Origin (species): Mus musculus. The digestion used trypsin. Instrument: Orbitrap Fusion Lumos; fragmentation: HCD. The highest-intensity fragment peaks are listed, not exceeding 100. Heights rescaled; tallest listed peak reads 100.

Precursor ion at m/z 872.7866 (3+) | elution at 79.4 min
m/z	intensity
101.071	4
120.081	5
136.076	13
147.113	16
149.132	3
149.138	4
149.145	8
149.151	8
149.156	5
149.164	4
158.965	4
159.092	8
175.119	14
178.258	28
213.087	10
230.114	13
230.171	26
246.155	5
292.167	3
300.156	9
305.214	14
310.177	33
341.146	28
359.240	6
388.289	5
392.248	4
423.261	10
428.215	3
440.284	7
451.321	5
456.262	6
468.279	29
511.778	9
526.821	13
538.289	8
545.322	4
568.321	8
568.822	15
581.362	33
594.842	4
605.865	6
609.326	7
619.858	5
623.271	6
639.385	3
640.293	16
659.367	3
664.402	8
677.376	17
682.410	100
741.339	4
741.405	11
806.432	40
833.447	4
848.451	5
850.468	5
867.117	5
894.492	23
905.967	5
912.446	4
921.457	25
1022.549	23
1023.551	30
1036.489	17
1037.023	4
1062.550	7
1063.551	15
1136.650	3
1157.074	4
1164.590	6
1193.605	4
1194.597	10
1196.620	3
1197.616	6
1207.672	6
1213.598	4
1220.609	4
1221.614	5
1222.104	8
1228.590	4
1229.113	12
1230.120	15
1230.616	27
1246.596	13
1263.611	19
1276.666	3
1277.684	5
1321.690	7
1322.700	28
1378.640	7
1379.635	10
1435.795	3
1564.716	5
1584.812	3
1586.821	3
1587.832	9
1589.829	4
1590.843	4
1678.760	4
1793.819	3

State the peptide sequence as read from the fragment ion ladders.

In neutral form, the 3+ precursor at m/z 872.7866 has a mass of 2615.338 Da.

The y-ion series, read from the C-terminus, with a start of 19.018 (water plus a proton):
y1 175.119: +156.101 = R
y2 246.155: +71.036 = A
y3 359.240: +113.085 = L/I
y4 545.322: +186.082 = W
y5 659.367: +114.045 = N
y6 806.432: +147.065 = F
y7 921.457: +115.025 = D
y8 1036.489: +115.032 = D
y10 1263.611: +227.122 = a gap that may be A + R, or L/I + N, or Q + V (this step gives no order)
y11 1378.640: +115.029 = D
y12 1564.716: +186.076 = W
y13 1678.760: +114.044 = N
Between the last y ion and the whole peptide (MH+): 937.59 = a stretch of undetermined residues

Sequence with mass gaps: [gap 937.59]NWD[gap 227.122]DDFNWLAR. Each L may be isoleucine.

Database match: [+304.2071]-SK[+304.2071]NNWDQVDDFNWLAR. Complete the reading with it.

937.59: [+304.2071]-SK[+304.2071]N, 937.584 by calculation
227.122: QV, 227.127 by calculation
The peptide's calculated mass is 2615.338 Da.

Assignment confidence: firm, 99%
Assigned peaks: 101.07 [immonium Q], 120.08 [immonium F], 159.09 [immonium W], 175.12 [y1], 246.16 [y2], 305.21 [intact tag], 359.24 [y3], 392.25 [b1], 526.82 [b4²⁺], 545.32 [y4], 619.86 [b5²⁺], 659.37 [y5], 677.38 [b6²⁺], 741.41 [b7²⁺], 806.43 [y6], 848.45 [b9²⁺], 867.12 [parent-NH3³⁺], 905.97 [b10²⁺], 921.46 [y7], 1036.49 [y8], 1221.61 [b15²⁺], 1246.60 [y10-NH3], 1263.61 [y10], 1378.64 [y11], 1379.64 [y11 13C], 1564.72 [y12], 1678.76 [y13]